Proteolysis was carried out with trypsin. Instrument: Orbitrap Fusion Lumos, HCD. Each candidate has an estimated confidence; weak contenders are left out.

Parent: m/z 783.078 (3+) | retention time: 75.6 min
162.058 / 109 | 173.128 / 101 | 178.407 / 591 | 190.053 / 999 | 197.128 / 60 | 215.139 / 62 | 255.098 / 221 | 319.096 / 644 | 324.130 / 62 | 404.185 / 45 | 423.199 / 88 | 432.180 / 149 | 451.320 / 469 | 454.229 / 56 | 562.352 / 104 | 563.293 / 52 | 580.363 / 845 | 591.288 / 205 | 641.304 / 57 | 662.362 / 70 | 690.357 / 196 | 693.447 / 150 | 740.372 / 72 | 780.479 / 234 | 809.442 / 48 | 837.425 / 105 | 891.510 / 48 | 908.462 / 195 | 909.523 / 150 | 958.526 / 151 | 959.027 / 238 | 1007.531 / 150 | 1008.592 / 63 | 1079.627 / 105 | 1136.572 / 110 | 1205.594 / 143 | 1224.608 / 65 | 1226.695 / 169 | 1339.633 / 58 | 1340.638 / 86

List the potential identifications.
1) [+42.0106]-M[+15.9949]ELPAVGEHVFAVESIEK[+304.2071]: very strong, 99%

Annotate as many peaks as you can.
162.058 a1, 190.053 b1, 255.098 b2-CH4SO, 319.096 b2, 324.130 int. GEH, 404.185 a3, 423.199 int. VGEH, 432.180 b3, 451.320 y1, 454.229 int. PAVGE, 562.352 y2-H2O, 580.363 y2, 591.288 int. PAVGEH, 693.447 y3, 780.479 y4, 891.510 y5-H2O, 909.523 y5, 958.526 y15 2+, 959.027 y15 2+ iso1, 1008.592 y6, 1079.627 y7, 1226.695 y8, 1339.633 b12, 1340.638 b12 iso1